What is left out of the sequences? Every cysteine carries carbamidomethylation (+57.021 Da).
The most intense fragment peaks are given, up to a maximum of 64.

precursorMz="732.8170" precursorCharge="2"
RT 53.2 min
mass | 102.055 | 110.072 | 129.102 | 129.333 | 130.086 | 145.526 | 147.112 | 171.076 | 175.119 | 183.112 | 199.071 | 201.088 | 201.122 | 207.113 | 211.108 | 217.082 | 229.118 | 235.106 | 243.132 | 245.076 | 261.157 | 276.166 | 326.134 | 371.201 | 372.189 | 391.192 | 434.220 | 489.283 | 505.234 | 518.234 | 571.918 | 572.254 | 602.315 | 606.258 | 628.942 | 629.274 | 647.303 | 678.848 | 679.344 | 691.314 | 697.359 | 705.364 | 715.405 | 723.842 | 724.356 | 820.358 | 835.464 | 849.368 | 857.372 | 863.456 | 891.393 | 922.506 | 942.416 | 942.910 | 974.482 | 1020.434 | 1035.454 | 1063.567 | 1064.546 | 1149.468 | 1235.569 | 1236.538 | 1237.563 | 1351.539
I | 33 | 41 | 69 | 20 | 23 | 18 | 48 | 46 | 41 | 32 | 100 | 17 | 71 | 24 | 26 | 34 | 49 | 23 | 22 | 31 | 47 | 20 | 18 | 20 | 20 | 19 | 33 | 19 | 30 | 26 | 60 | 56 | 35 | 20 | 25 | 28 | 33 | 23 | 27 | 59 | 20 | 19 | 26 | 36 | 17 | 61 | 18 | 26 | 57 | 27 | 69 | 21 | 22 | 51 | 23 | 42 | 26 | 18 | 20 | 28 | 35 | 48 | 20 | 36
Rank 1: IDSEEAEWNSER
Match probability: 99%
Formula: C60H89N17O26
Error: +2.0 ppm
Explained intensity: 26%
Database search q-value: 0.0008
Neutral mass: 1463.619 Da
Order not shown by the fragments: S10-E11
Matched peaks:
ion	m/z
a2	201.122
y7	891.393
y6	820.358
y5	691.314
b2	229.118
y8	1020.434
y1	175.119
y11	1351.539
imm. E	102.055
y4	505.234
y9	1149.468
b2-H2O	211.108
y3	391.192

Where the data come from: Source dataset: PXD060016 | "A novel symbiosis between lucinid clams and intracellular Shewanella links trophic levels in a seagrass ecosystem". Sample details: organism: Loripes orbiculatus with symbionts (Candidatus Thiodiazotropha taylori, Shewanella sp.); material: gill tissue; setting: intertidal seagrass sediment. Digestion: trypsin. Tandem mass spectra were obtained on Q Exactive HF by means of HCD fragmentation.